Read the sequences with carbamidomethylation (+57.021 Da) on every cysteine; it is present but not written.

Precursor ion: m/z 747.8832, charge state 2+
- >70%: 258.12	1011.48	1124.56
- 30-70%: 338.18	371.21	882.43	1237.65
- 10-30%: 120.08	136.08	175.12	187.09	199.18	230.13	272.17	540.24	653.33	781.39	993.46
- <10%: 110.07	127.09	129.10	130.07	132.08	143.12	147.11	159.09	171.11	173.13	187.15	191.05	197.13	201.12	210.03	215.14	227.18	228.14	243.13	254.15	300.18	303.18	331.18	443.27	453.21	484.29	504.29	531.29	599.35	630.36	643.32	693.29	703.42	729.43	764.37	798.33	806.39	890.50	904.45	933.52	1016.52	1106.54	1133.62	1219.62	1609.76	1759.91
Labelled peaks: 175.12 y1, 338.18 y2, 453.21 y3, 540.24 y4, 653.33 y5, 781.39 y6, 882.43 y7, 1011.48 y8, 1124.56 y9, 1237.65 y10, 258.12 b2, 371.21 b3, 484.29 b4, 764.37 y6-NH3, 993.46 y8-H2O, 230.13 a2, 173.13 IS-CO internal, 199.18 LL-CO internal, 201.12 IS internal, 215.14 LE-CO internal, 227.18 LL internal, 243.13 LE internal, 136.08 Imm-Y, 159.09 Imm-W
ID: AWLLETQISDYR (confident, 99%)
Mods: none
Error: +0.3 ppm
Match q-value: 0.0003
Order not shown by the fragments: A1-W2

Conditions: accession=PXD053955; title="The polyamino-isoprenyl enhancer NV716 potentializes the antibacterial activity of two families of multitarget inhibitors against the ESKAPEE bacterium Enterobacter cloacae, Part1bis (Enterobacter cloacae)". Biological source: Enterobacter cloacae. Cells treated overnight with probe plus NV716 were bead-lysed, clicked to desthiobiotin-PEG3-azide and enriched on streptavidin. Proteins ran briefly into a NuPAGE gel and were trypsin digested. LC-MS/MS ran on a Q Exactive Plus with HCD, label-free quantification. Experimental condition: strain: ATCC 23355; material: cell lysate; extract: streptavidin enrichment of click-labelled proteins. The enzyme used for digestion was trypsin. Data acquired on Q Exactive Plus. The peak lists were processed by MaxQuant, which moves fragments of known charge to their 1+ m/z.